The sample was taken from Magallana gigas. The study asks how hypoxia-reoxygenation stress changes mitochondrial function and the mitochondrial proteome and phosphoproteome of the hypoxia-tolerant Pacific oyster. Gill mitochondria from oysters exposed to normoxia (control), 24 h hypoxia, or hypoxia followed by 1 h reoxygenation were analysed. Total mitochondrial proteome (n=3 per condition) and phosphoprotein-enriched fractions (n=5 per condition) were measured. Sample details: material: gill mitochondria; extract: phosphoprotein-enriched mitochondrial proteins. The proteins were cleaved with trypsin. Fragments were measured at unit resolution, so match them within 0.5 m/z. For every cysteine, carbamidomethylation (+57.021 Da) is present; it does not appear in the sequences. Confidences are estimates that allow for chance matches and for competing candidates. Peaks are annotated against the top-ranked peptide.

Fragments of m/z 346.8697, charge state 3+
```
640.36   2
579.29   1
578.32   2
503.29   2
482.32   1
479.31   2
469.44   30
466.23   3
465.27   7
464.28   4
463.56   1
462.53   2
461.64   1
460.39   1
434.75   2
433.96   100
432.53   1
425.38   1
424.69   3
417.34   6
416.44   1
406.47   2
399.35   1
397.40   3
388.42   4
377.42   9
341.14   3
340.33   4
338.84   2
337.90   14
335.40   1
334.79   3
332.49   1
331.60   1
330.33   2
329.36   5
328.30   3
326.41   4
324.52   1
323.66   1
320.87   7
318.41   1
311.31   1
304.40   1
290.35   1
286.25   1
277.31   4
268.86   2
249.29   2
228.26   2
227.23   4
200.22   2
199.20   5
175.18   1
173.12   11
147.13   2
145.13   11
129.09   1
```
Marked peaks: 388.42 -> y4+, 503.29 -> y5+, 320.87 -> y6++, 377.42 -> y7++, 433.96 -> y8++, 469.44 -> y9++, 173.12 -> b2+, 326.41 -> b6++, 145.13 -> a2+
Sequences that fit:
- TALIHDGLAK (0.99)
Modified residues: none
Formula: C46H79N13O14
Mass error: +0.3 ppm
Share of listed intensity explained: 59%
Bond coverage: 6 of 9
Stretches of unproven order: G7-K10